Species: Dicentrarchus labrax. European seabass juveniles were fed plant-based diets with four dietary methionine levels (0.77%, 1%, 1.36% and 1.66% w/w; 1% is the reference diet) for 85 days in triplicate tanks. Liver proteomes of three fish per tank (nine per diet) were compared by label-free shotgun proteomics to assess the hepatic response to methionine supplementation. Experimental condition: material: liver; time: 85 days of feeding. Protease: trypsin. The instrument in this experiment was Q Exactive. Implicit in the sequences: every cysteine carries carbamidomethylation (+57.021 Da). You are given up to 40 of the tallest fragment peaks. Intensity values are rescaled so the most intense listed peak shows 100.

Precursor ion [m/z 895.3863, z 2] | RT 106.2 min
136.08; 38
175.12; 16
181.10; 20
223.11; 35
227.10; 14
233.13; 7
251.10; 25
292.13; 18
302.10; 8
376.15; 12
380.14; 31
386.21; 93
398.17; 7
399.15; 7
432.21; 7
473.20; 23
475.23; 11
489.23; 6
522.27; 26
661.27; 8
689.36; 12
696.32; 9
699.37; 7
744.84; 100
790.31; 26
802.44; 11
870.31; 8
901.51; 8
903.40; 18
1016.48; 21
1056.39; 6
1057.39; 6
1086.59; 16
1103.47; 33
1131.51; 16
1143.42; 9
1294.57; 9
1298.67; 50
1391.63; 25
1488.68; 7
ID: N(deam)GEPPYDLIECDPNR (highly likely, 95%)
Mass error: -2.5 ppm
Share of listed intensity explained: 57%
Cleavages seen: 10 of 14
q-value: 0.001
Organism: Dicentrarchus labrax
Neutral mass: 1788.758 Da
Identified fragments: 175.12 is y1 | 386.21 is y3 | 661.27 is y5 | 790.31 is y6 | 903.40 is y7 | 1016.48 is y8 | 1131.51 is y9 | 1294.57 is y10 | 1391.63 is y11 | 696.32 is y11²⁺ | 1488.68 is y12 | 744.84 is y12²⁺ | 302.10 is b3 | 399.15 is b4 | 227.10 is internal EP | 376.15 is internal PYD | 473.20 is internal PPYD | 489.23 is internal PYDL | 699.37 is internal PPYDLI | 136.08 is imm. Y